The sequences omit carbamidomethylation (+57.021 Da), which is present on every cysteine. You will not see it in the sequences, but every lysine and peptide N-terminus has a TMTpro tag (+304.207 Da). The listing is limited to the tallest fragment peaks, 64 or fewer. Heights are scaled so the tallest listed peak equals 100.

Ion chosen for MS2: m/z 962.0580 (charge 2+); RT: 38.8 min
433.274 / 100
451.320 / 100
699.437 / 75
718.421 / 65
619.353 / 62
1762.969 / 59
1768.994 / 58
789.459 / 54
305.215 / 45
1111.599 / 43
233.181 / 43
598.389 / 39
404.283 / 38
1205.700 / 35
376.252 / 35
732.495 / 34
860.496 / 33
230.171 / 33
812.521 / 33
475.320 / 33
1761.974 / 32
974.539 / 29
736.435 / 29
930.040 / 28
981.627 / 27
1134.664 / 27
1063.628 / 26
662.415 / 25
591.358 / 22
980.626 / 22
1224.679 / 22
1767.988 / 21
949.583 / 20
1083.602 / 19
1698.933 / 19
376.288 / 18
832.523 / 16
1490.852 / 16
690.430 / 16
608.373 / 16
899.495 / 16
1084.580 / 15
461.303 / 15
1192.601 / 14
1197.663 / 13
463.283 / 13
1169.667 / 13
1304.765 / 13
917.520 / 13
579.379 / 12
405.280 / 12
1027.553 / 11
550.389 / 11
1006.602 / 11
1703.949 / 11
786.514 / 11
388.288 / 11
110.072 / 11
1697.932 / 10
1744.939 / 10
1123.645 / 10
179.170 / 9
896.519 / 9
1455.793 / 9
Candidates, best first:
1. QWVAAGGHITFK (prob. 0.99)
Formula: C78[13C]14H141N19[15N]4O21; Calculated monoisotopic mass: 1922.1023 Da; Precursor mass error: -0.5 ppm; Cleavages seen: 11 of 11; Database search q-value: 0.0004; Protein match: RNA-binding protein 12 (RBM12, Q9NTZ6); Protein positions: 381-392; Taxon: Homo sapiens; Precursor neutral mass: 1922.101 Da; Order not shown by the fragments: none
Annotated peaks: 110.07 [Imm-H] | 305.22 [tag ion] | 405.28 [a1] | 433.27 [b1] | 451.32 [y1] | 591.36 [a2] | 598.39 [y2] | 619.35 [b2] | 690.43 [a3] | 699.44 [y3] | 718.42 [b3] | 789.46 [b4] | 812.52 [y4] | 860.50 [b5] | 917.52 [b6] | 949.58 [y5] | 974.54 [b7] | 1006.60 [y6] | 1063.63 [y7] | 1083.60 [a8] | 1111.60 [b8] | 1134.66 [y8] | 1205.70 [y9] | 1224.68 [b9] | 1304.77 [y10] | 1490.85 [y11]

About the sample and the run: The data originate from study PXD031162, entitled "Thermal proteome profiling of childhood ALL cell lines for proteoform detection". Organism of origin: Homo sapiens. Conditions of this sample: material: cells; health: childhood B cell precursor acute lymphoblastic leukemia; extract: soluble protein after heat treatment; fraction: 56. The proteins underwent trypsin digestion. Recorded with HCD fragmentation (instrument: Q Exactive HF).